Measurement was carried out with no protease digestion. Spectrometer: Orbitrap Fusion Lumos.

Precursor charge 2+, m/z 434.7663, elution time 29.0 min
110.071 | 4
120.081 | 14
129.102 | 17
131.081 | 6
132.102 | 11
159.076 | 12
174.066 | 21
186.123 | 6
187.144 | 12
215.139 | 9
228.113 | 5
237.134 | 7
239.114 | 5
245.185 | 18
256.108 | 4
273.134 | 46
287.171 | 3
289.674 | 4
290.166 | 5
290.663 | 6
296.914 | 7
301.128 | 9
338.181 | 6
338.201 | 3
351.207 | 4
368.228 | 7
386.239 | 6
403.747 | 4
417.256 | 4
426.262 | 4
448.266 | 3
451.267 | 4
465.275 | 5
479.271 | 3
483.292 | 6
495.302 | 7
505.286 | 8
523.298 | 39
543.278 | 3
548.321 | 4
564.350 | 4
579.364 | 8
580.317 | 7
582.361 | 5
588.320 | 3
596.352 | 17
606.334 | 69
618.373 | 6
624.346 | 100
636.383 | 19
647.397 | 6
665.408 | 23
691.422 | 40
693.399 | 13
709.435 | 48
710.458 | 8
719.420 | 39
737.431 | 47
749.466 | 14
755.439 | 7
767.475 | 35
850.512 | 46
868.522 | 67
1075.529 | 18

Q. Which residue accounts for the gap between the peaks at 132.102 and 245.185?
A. Gap 113.083: leucine or isoleucine (L/I), residue mass 113.084.

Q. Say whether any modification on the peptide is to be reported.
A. No modifications to list.

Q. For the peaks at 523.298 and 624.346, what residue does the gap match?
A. Gap 101.048: threonine (T), residue mass 101.048.

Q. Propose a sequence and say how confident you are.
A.
- TGKVHTLL - 0.99

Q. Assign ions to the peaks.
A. imm(H) = 110.071, a(2) = 131.081, y(1) = 132.102, b(2) = 159.076, GK internal = 186.123, TL-CO internal = 187.144, TL internal = 215.139, VH internal = 237.134, HT internal = 239.114, y(2) = 245.185, b(3) = 287.171, VHT internal = 338.181, b(4)-H2O = 368.228, b(4) = 386.239, VHTL internal = 451.267, y(4) = 483.292, a(5) = 495.302, b(5)-H2O = 505.286, b(5) = 523.298, y(5)-H2O = 564.350, y(5) = 582.361, a(6) = 596.352, b(6)-H2O = 606.334, b(6) = 624.346, a(7) = 709.435, y(6) = 710.458, b(7)-H2O = 719.420, b(7) = 737.431, y(7)-H2O = 749.466, y(7) = 767.475, p = 868.522

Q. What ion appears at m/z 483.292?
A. The peak at m/z 483.292 is assigned to y(4), which represents the last 4 residues (HTLL), charge 1+.